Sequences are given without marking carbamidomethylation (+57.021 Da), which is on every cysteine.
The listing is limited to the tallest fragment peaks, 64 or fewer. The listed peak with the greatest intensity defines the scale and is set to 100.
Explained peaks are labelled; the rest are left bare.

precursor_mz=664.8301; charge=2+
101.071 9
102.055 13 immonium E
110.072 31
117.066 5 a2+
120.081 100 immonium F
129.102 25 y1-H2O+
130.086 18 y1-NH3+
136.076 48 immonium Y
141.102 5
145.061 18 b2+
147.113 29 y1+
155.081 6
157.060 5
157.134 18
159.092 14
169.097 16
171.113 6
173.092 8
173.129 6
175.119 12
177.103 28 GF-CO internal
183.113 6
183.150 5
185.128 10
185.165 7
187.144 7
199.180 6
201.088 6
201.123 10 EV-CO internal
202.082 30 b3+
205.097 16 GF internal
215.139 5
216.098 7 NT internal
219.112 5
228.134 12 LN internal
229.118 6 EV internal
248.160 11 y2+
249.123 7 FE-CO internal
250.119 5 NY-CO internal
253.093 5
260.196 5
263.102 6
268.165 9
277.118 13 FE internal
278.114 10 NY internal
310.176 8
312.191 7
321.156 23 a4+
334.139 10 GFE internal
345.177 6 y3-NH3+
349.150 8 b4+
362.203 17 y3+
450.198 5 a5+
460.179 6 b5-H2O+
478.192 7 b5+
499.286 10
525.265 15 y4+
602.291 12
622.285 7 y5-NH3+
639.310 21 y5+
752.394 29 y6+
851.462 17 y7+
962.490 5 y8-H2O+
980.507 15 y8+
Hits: {"SGGFEVLNYNTK": "99%"}
Formula: C59H89N15O20
Theoretical neutral mass: 1327.6408 Da
Precursor mass error: +3.6 ppm
Explained intensity: 70%
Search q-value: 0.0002
Order not shown by the fragments: S1-G2

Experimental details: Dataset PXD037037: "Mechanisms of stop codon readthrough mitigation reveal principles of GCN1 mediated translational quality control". The study's record names Caenorhabditis elegans and Homo sapiens. The proteins had been digested by trypsin. Which instrument and fragmentation? Q Exactive HF and HCD.